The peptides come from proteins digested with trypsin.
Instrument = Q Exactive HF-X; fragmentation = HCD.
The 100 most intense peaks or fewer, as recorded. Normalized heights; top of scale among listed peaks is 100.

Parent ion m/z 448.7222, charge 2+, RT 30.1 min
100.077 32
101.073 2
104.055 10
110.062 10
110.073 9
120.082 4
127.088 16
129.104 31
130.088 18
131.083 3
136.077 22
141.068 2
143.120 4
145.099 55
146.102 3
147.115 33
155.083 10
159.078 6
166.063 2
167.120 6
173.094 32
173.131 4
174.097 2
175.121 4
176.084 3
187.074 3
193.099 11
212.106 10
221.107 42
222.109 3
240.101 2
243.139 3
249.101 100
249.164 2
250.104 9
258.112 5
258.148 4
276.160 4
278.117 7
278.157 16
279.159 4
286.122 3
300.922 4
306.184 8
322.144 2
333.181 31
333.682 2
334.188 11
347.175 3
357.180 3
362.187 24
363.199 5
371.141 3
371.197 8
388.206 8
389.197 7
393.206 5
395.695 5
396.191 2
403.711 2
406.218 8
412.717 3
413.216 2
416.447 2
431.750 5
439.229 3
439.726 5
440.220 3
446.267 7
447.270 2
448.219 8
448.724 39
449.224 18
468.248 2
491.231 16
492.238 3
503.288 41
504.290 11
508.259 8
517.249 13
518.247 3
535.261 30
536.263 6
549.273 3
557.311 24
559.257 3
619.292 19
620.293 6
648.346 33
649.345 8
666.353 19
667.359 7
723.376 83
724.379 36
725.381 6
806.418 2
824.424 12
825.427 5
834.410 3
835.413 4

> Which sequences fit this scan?
[Gln->pyro-Glu]-QHIEQMK
Confidence: 0.99

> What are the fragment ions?
101.073 [immonium Q] | 104.055 [immonium M] | 110.073 [immonium H] | 129.104 [y1-H2O+] | 130.088 [y1-NH3+] | 147.115 [y1+] | 221.107 [a2+] | 222.109 [a2+ iso1] | 249.101 [b2+] | 250.104 [b2+ iso1] | 278.157 [y2+] | 279.159 [y2+ iso1] | 362.187 [b3+] | 371.197 [int IEQ] | 388.206 [y3-H2O+] | 393.206 [y6++] | 406.218 [y3+] | 448.724 [precursor++] | 449.224 [precursor++ iso1] | 491.231 [b4+] | 492.238 [b4+ iso1] | 508.259 [int HIEQ] | 517.249 [y4-H2O+] | 535.261 [y4+] | 536.263 [y4+ iso1] | 619.292 [b5+] | 620.293 [b5+ iso1] | 648.346 [y5+] | 649.345 [y5+ iso1]
Probably co-isolated: ATGYGIGEK [z=2] - 173.094 [b2+] | 276.160 [y2+] | 333.181 [y3+] | 446.267 [y4+] | 503.288 [y5+] | 666.353 [y6+] | 723.376 [y7+] | 824.424 [y8+]